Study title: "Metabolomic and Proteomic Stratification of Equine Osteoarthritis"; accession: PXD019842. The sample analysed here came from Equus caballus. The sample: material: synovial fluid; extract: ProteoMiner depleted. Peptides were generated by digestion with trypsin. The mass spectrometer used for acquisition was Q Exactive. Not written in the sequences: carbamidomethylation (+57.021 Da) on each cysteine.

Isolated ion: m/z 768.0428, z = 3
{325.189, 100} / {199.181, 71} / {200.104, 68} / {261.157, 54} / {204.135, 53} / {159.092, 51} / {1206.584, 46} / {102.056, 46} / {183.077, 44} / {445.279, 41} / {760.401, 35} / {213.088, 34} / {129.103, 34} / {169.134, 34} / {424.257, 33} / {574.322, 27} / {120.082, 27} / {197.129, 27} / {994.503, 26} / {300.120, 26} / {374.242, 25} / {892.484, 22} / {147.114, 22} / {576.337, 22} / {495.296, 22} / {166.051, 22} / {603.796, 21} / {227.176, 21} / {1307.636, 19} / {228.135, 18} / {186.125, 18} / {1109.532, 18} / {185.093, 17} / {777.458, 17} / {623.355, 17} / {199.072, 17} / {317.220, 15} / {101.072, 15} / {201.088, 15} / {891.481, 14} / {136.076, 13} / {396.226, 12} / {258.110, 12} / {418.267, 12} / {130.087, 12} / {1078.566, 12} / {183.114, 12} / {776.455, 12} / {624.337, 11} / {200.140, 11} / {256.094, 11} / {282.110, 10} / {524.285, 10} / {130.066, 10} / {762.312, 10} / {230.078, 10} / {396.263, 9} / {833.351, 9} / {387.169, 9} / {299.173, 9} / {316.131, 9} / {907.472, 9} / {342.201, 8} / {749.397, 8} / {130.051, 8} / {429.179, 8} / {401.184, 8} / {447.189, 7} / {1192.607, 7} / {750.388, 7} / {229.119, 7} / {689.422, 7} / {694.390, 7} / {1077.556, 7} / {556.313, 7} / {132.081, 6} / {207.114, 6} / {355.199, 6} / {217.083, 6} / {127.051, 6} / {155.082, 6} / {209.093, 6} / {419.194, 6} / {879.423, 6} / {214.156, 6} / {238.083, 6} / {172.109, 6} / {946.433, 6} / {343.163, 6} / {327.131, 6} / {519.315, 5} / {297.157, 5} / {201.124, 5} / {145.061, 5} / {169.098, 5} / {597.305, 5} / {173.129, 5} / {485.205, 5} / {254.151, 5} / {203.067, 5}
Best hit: AQPVQVAEGSEPDSFWEALGGK
Match confidence: high, 99%
Matched intensity: 59%
Bond coverage: 17 of 21
Precursor neutral mass: 2301.107 Da
Order not fixed by the main ion series: A1-Q2, E8-E11
Peaks accounted for:
m/z 147.114: y1
m/z 204.135: y2
m/z 261.157: y3
m/z 374.242: y4
m/z 445.279: y5
m/z 574.322: y6
m/z 760.401: y7
m/z 907.472: y8
m/z 994.503: y9
m/z 1109.532: y10
m/z 1206.584: y11
m/z 603.796: y11++
m/z 200.104: b2
m/z 297.157: b3
m/z 396.226: b4
m/z 524.285: b5
m/z 623.355: b6
m/z 694.390: b7
m/z 129.103: y1-H2O
m/z 130.087: y1-NH3
m/z 186.125: y2-H2O
m/z 556.313: y6-H2O
m/z 183.077: b2-NH3
m/z 172.109: a2
m/z 228.135: int LGG
m/z 258.110: int AEG
m/z 282.110: int PDS-H2O
m/z 299.173: int QVA
m/z 300.120: int PDS
m/z 325.189: int QPV
m/z 387.169: int WEA
m/z 424.257: int PVQV
m/z 447.189: int PDSF
m/z 495.296: int PVQVA
m/z 624.337: int PVQVAE
m/z 762.312: int PDSFWE
m/z 101.072: immonium Q
m/z 102.056: immonium E
m/z 120.082: immonium F
m/z 159.092: immonium W
Likely interfering peptide: LLDNWDSLGTTLGK [z=2] - b2 227.176, y3 317.220, b3 342.201, y4 418.267, y5 519.315, y6 576.337, y7 689.422, y8 776.455, y9 891.481, y10 1077.556